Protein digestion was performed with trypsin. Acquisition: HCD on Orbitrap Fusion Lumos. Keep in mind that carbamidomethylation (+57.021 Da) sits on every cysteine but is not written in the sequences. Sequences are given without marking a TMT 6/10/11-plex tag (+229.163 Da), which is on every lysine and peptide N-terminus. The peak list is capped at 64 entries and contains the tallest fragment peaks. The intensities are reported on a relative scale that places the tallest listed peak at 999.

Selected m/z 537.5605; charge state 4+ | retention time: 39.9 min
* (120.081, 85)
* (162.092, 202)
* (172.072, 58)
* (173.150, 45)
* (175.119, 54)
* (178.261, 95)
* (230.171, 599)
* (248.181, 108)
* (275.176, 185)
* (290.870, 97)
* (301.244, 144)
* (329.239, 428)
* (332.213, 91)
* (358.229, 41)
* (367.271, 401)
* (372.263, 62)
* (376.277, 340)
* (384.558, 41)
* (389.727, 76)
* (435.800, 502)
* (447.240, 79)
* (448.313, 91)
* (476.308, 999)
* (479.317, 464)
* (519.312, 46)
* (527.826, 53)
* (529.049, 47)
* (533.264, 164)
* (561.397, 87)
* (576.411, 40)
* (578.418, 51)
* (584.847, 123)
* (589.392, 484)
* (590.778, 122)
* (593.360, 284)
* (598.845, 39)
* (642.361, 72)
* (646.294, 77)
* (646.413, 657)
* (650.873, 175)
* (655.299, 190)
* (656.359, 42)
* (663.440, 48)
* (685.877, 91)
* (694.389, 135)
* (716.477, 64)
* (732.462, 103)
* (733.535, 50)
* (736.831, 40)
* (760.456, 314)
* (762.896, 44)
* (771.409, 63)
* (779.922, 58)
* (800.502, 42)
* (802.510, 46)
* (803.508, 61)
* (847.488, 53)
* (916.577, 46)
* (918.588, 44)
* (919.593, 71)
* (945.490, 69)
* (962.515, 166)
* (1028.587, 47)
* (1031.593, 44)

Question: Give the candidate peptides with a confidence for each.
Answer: VFLGNSDNNSHKK
Assignment confidence: 0.99

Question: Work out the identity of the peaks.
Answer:
  120.081 imm. F
  172.072 internal-GN
  230.171 tag ion
  290.870 y3 3+
  301.244 a1
  329.239 b1
  367.271 y2 2+
  376.277 y1
  435.800 y3 2+
  448.313 a2
  476.308 b2
  479.317 y4 2+
  527.826 y5-NH3 2+
  561.397 a3
  584.847 y6-NH3 2+
  589.392 b3
  593.360 y6 2+
  642.361 y7-NH3 2+
  646.413 b4
  650.873 y7 2+
  685.877 y8-NH3 2+
  694.389 y8 2+
  732.462 a5
  733.535 y2
  760.456 b5
  771.409 y10-NH3 2+
  779.922 y10 2+
  847.488 b6
  945.490 b7-NH3
  962.515 b7

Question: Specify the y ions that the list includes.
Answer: y1, y2, y3, y4, y6, y7, y8 and y10.